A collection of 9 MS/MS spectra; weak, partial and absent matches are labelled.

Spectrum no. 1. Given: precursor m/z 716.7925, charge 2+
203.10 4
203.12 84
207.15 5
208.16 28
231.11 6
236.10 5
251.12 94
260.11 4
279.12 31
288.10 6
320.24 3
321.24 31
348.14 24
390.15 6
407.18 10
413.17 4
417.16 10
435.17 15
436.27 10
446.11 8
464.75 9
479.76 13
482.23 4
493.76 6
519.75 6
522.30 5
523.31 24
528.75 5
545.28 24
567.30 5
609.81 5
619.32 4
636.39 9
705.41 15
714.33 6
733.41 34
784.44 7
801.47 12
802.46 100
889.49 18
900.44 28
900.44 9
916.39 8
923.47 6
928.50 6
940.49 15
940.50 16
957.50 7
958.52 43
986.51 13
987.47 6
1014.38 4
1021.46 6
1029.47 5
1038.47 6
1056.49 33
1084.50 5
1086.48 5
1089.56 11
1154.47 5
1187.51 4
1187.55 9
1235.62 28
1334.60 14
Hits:
- FMS(ph)SPS(ph)LSDLGK(+4): high
Modifications: phosphorylation on S3, phosphorylation on S6 and a SILAC label on K12
Theoretical neutral mass: 1431.5696 Da
Share of listed intensity explained: 49%
Organism: Homo sapiens
Fragment matches: [(208.16, "y2"), (251.12, "a2"), (279.12, "b2"), (321.24, "y3"), (348.14, "b3-H3PO4"), (435.17, "b4-H3PO4"), (436.27, "y4"), (446.11, "b3"), (523.31, "y5"), (528.75, "y10-H3PO4++"), (636.39, "y6"), (705.41, "y7-H3PO4"), (802.46, "y8-H3PO4"), (889.49, "y9-H3PO4"), (900.44, "y8"), (987.47, "y9"), (1056.49, "y10-H3PO4"), (1154.47, "y10")]

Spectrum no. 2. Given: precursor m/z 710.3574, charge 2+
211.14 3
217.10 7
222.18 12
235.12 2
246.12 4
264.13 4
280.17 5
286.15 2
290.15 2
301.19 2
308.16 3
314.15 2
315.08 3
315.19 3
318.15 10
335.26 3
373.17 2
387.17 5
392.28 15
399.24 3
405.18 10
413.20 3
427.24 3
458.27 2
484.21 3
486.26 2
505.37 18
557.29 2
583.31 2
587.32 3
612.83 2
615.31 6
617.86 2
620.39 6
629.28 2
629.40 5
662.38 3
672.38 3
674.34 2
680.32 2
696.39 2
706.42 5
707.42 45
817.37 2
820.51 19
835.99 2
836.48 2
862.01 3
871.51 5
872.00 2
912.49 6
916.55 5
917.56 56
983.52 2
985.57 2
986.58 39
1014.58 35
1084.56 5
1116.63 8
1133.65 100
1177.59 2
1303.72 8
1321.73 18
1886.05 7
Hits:
- STFS(ph)PISDIGLAK(+4): high
Modifications: phosphorylation on S4 and a SILAC label on K13
Theoretical neutral mass: 1418.6996 Da
Share of listed intensity explained: 66%
Organism: Homo sapiens
Fragment matches: [(211.14, "int. PI"), (222.18, "y2"), (308.16, "a3"), (315.08, "int. FS(ph)"), (318.15, "b3-H2O"), (335.26, "y3"), (373.17, "int. SDIG"), (392.28, "y4"), (405.18, "b4-H3PO4"), (413.20, "int. PISD"), (505.37, "y5"), (583.31, "int. PISDIG"), (615.31, "b6-H3PO4"), (617.86, "y12-H3PO4++"), (620.39, "y6"), (707.42, "y7"), (817.37, "b8-H3PO4"), (820.51, "y8"), (917.56, "y9"), (986.58, "y10-H3PO4"), (1084.56, "y10"), (1133.65, "y11-H3PO4")]

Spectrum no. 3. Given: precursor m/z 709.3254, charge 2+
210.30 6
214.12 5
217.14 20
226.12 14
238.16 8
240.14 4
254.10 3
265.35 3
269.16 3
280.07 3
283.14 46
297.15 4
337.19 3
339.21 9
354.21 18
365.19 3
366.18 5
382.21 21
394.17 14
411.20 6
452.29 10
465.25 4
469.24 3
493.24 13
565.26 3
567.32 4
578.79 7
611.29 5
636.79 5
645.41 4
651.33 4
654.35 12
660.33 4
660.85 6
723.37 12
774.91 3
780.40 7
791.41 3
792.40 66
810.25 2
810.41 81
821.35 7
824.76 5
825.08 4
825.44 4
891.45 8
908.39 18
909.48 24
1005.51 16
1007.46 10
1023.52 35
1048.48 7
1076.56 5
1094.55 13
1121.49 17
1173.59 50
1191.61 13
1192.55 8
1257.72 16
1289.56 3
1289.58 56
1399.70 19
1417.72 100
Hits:
- GAPANVSS(ph)SDLTGR(+6): fairly high
Modifications: phosphorylation on S8 and a heavy SILAC label on R14
Theoretical neutral mass: 1416.6342 Da
Share of listed intensity explained: 53%
Organism: Homo sapiens
Fragment matches: [(214.12, "int. NV"), (226.12, "b3"), (238.16, "y2"), (240.14, "int. APA"), (269.16, "a4"), (283.14, "int. PAN"), (297.15, "b4"), (339.21, "y3"), (382.21, "int. PANV"), (394.17, "b5-NH3"), (411.20, "b5"), (452.29, "y4"), (469.24, "int. PANVS"), (493.24, "b6-NH3"), (567.32, "y5"), (636.79, "y12-NH3++"), (654.35, "y6"), (660.33, "precursor-H3PO4++"), (723.37, "y7-H3PO4"), (810.41, "y8-H3PO4"), (821.35, "y7"), (908.39, "y8"), (909.48, "y9-H3PO4"), (1007.46, "y9"), (1023.52, "y10-H3PO4"), (1094.55, "y11-H3PO4"), (1121.49, "y10"), (1191.61, "y12-H3PO4"), (1192.55, "y11"), (1289.58, "y12")]

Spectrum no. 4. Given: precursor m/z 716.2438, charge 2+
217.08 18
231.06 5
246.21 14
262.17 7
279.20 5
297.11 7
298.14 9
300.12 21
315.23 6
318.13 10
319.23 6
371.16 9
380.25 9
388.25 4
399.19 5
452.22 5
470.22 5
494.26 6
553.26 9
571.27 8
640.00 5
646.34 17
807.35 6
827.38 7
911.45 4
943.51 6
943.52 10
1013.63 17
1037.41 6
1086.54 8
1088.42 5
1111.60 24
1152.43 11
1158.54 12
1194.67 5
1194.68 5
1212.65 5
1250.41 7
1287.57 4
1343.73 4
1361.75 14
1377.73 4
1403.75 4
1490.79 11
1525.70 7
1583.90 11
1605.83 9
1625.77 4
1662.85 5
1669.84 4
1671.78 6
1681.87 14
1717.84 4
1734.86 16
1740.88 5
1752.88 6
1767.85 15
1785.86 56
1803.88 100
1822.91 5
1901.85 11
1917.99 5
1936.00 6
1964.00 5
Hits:
- K(+4)VM(ox)DS(ph)DEDDDY: fairly high
Modifications: a SILAC label on K1, oxidation on M3 and phosphorylation on S5
Theoretical neutral mass: 1430.4734 Da
Share of listed intensity explained: 7%
Organism: Homo sapiens
Fragment matches: [(297.11, "y2"), (315.23, "b3-CH4SO"), (494.26, "b4"), (807.35, "b7-H3PO4"), (1037.41, "b9-H3PO4"), (1152.43, "b10-H3PO4"), (1250.41, "b10")]

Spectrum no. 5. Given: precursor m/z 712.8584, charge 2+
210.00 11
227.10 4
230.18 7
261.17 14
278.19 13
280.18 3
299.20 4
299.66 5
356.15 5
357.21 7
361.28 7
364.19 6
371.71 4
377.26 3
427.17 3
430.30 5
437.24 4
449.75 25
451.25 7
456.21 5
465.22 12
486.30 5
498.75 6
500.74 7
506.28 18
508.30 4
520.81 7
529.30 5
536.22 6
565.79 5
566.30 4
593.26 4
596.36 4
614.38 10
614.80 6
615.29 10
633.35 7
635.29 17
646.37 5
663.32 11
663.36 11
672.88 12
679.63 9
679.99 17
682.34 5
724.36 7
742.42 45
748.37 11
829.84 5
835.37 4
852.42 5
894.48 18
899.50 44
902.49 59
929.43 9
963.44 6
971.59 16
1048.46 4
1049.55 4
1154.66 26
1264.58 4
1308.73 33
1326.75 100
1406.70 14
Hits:
- ATNS(ph)PK(+4)PHMVPR(+6): fairly high
Modifications: phosphorylation on S4, a SILAC label on K6 and a heavy SILAC label on R12
Theoretical neutral mass: 1423.7041 Da
Share of listed intensity explained: 18%
Organism: Homo sapiens
Fragment matches: [(261.17, "y2-NH3"), (278.19, "y2"), (371.71, "y6++"), (377.26, "y3"), (486.30, "y8++"), (520.81, "y9-H3PO4++"), (742.42, "y6"), (971.59, "y8"), (1048.46, "b9"), (1049.55, "b10-H3PO4"), (1154.66, "y10-H3PO4")]

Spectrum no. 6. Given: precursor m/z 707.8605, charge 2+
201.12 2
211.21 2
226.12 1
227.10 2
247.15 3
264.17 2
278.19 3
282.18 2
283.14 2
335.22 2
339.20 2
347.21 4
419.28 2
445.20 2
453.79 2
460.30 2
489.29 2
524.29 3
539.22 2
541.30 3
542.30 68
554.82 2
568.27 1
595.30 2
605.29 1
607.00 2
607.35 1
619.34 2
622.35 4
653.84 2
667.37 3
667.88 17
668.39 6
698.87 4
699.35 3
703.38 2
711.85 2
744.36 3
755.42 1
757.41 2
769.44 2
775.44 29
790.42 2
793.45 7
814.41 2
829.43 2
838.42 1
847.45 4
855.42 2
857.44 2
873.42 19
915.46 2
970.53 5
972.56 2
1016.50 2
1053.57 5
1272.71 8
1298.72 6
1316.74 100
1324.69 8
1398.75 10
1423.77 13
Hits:
- TR(+6)T(ph)LLSDPTYR(+6): high
Modifications: a heavy SILAC label on R2, phosphorylation on T3 and a heavy SILAC label on R11
Theoretical neutral mass: 1413.7056 Da
Share of listed intensity explained: 38%
Organism: Homo sapiens
Fragment matches: [(247.15, "b2-NH3"), (264.17, "b2"), (347.21, "b3-H3PO4"), (445.20, "b3"), (460.30, "b4-H3PO4"), (524.29, "y4-H2O"), (542.30, "y4"), (698.87, "precursor-H2O++"), (699.35, "precursor-NH3++"), (744.36, "y6"), (775.44, "b7-H3PO4"), (855.42, "b7-H2O"), (857.44, "y7"), (873.42, "b7"), (970.53, "y8"), (1053.57, "y9-H3PO4")]

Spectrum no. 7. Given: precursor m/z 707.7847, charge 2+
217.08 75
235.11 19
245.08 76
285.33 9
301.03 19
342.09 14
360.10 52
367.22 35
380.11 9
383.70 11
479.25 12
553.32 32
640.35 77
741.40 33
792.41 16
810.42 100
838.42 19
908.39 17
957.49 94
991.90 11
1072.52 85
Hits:
- DEDFS(ph)TSSVWR(+6): high
Modifications: phosphorylation on S5 and a heavy SILAC label on R11
Theoretical neutral mass: 1413.5545 Da
Share of listed intensity explained: 86%
Organism: Homo sapiens
Fragment matches: [(217.08, "a2"), (245.08, "b2"), (342.09, "b3-H2O"), (360.10, "b3"), (367.22, "y2"), (479.25, "y8-H3PO4++"), (553.32, "y4"), (640.35, "y5"), (741.40, "y6"), (810.42, "y7-H3PO4"), (908.39, "y7"), (957.49, "y8-H3PO4"), (1072.52, "y9-H3PO4")]

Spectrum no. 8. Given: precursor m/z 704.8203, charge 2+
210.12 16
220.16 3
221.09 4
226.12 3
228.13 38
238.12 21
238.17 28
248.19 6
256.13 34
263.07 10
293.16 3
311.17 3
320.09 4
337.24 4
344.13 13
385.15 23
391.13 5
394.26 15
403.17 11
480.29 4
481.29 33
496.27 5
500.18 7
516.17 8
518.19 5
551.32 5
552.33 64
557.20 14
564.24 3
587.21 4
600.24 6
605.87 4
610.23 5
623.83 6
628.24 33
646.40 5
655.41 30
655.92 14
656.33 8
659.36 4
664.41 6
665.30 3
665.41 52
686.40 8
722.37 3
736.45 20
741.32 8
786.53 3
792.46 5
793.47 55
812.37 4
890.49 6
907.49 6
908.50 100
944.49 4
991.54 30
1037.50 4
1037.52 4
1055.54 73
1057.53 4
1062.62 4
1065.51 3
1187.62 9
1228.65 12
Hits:
- SS(ph)VM(ox)DGAIASGVSK(+4): low
- S(ph)SVM(ox)DGAIASGVSK(+4): low
The fragments leave the site open.
Organism: Homo sapiens
Fragment matches (best match): [(220.16, "y2-H2O"), (238.17, "y2"), (256.13, "b3-H3PO4"), (263.07, "int. M(ox)D"), (320.09, "int. M(ox)DG"), (337.24, "y3"), (391.13, "int. M(ox)DGA"), (394.26, "y4"), (403.17, "b4-H3PO4"), (481.29, "y5"), (518.19, "b5-H3PO4"), (552.33, "y6"), (665.41, "y7"), (736.45, "y8"), (793.47, "y9"), (890.49, "y10-H2O"), (908.50, "y10"), (991.54, "y11-CH4SO"), (1037.52, "y11-H2O"), (1055.54, "y11")]

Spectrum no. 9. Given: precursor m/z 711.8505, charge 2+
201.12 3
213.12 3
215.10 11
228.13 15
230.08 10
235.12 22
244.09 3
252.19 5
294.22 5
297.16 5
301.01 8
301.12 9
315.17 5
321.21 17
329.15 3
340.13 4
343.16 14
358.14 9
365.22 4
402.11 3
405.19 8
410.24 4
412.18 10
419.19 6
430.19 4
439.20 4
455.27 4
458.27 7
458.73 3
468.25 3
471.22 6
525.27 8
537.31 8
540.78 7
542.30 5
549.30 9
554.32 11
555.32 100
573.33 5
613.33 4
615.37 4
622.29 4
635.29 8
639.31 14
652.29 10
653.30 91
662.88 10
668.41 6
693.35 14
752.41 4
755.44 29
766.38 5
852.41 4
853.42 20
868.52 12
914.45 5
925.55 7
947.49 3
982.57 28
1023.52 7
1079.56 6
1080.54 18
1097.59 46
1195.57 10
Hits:
- GAVDGGLSIPHS(ph)TK(+4): medium
- GAVDGGLSIPHST(ph)K(+4): very low
The fragments leave the site open.
Organism: Homo sapiens
Fragment matches (best match): [(201.12, "int. LS"), (215.10, "int. VD"), (228.13, "b3"), (230.08, "int. DGG"), (235.12, "int. PH"), (252.19, "y2"), (315.17, "a4"), (321.21, "y3-H3PO4"), (329.15, "int. VDGG"), (343.16, "b4"), (402.11, "int. PHS(ph)"), (419.19, "y3"), (439.20, "b6-H2O"), (458.27, "y4-H3PO4"), (540.78, "y10++"), (549.30, "y11-H3PO4++"), (555.32, "y5-H3PO4"), (635.29, "y5-H2O"), (639.31, "b8-H2O"), (653.30, "y5"), (668.41, "y6-H3PO4"), (755.44, "y7-H3PO4"), (766.38, "y6"), (853.42, "y7"), (868.52, "y8-H3PO4"), (925.55, "y9-H3PO4"), (982.57, "y10-H3PO4"), (1023.52, "y9"), (1080.54, "y10"), (1097.59, "y11-H3PO4"), (1195.57, "y11")]

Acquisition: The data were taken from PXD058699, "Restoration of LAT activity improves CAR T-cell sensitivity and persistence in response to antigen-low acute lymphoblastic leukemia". Sample species: Homo sapiens. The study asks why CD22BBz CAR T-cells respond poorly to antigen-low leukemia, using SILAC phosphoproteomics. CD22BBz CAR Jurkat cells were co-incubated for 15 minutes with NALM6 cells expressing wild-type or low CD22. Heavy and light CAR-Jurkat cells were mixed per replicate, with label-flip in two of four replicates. Digestion was done with trypsin. Spectra were acquired on Q Exactive HF-X. Fragment peaks have been charge-reduced to 1+ wherever their charge could be determined.